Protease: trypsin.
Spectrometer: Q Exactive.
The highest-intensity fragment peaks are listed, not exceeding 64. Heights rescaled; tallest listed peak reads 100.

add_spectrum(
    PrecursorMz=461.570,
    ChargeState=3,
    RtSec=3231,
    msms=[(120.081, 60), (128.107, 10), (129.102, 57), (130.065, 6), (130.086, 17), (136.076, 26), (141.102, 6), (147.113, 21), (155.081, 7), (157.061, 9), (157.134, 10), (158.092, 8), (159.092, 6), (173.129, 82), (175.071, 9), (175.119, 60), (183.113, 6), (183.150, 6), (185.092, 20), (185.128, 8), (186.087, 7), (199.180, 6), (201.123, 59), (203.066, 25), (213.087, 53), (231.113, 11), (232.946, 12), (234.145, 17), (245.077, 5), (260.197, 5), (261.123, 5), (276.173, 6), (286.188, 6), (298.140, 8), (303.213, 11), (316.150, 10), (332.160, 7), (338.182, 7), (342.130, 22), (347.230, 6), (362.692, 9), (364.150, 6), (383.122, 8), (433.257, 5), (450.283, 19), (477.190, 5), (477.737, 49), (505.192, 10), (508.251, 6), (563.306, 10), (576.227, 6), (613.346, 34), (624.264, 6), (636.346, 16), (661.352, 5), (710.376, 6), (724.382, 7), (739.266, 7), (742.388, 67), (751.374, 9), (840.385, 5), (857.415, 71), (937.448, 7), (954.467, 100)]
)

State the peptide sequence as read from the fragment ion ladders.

From precursor m/z 461.570 and charge 3+, the neutral mass comes to 1381.688 Da.

From a start of water plus a proton (19.018), the y ions read from the C-terminal end:
y1 175.119: +156.101 = R
y2 303.213: +128.094 = K
y3 450.283: +147.070 = F
y4 613.346: +163.063 = Y
y5 742.388: +129.042 = E
y6 857.415: +115.027 = D
y7 954.467: +97.052 = P
Spacing between the final y ion and MH+: 428.23 = an unassigned stretch

b series, reading in from the N-terminus, initial value a proton (1.007):
b2 201.123: +200.116 = perhaps L/I + S, or T + V (order unknown)
b3 316.150: +115.027 = D

Between the cleavages of b 316.150 and y 954.467, by the precursor mass: 113.09 = L/I

Partial sequence: <gap 200.116>DLPDEYFKR. Leu and Ile weigh the same, so both are written L.

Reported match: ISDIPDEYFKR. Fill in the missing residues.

IS accounts for the 200.116 gap (calc. 200.116).
The peptide's calculated mass is 1381.688 Da.

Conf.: 99%
Ion assignments:
175.119 y1 +R
303.213 y2 +K
450.283 y3 +F
613.346 y4 +Y
742.388 y5 +E
857.415 y6 +D
954.467 y7 +P
477.737 y7^2+
201.123 b2 +IS
316.150 b3 +D
158.092 y1-NH3
286.188 y2-NH3
433.257 y3-NH3
724.382 y5-H2O
362.692 y5-H2O^2+
840.385 y6-NH3
937.448 y7-NH3
183.113 b2-H2O
298.140 b3-H2O
173.129 a2
175.071 SD-CO internal
185.092 PD-CO internal
203.066 SD internal
213.087 PD internal
245.077 DE internal
342.130 PDE internal
505.192 PDEY internal
120.081 imm. F
136.076 imm. Y